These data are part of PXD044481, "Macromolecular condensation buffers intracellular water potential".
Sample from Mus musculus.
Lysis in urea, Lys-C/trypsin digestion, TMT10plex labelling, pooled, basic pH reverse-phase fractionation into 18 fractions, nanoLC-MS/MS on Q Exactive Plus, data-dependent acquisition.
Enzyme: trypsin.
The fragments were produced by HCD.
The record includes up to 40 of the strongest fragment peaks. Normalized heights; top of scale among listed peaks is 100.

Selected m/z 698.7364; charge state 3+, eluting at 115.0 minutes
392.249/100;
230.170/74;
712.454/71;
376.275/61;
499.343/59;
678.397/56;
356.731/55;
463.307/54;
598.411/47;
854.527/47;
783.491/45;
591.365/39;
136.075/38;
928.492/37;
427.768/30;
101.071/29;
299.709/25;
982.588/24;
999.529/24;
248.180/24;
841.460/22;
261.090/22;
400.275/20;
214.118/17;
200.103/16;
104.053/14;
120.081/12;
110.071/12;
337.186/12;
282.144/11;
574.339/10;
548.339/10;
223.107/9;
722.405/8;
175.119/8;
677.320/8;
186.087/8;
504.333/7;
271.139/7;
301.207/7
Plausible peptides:
- (+229.16)-AVVVNAAQLASYSQSK(+229.16) (confidence 99%)
Modified residues: a TMT 6/10/11-plex tag on the N-terminus and a TMT 6/10/11-plex tag on K16 | Chemical formula: C87[13C]8H158N22[15N]2O28 | Calculated monoisotopic mass: 2093.1886 Da | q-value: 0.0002 | Source protein: Mitochondrial 2-oxoglutarate/malate carrier protein (Slc25a11, Q9CR62) | Residues: 191-206 | Observed mass: 2093.187 Da
Matched peaks: immonium Q 101.071 | immonium Y 136.075 | internal NA 186.087 | internal AQ 200.103 | internal VN 214.118 | whole tag 230.170 | internal AAQ 271.139 | b1+ 301.207 | y1+ 376.275 | b2+ 400.275 | y2+ 463.307 | b3+ 499.343 | y3-NH3+ 574.339 | y3+ 591.365 | b4+ 598.411 | y4+ 678.397 | b5+ 712.454 | b6+ 783.491 | y5+ 841.460 | b7+ 854.527 | y6+ 928.492 | b8+ 982.588 | y7+ 999.529